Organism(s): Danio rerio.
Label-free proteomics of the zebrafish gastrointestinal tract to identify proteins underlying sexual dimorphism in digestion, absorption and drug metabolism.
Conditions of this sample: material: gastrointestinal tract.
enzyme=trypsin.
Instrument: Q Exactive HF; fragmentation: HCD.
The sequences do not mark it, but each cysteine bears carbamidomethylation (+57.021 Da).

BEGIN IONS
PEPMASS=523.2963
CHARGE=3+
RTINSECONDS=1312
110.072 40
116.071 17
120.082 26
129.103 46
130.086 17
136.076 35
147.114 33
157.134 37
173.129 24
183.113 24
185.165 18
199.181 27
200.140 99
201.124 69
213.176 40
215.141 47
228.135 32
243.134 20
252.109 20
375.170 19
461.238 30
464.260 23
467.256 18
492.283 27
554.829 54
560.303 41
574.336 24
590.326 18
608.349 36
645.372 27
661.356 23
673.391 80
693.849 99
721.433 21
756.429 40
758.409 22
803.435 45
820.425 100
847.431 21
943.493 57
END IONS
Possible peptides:
#1 VIHNPASQIINHPK (80%)
Neutral mass: 1566.867 Da
Annotation:
Imm-H	110.072
y1-H2O	129.103
y1-NH3	130.086
y1	147.114
a2	185.165
b4	464.260
y5	608.349
y6	721.433
b8	847.431
b9-NH3	943.493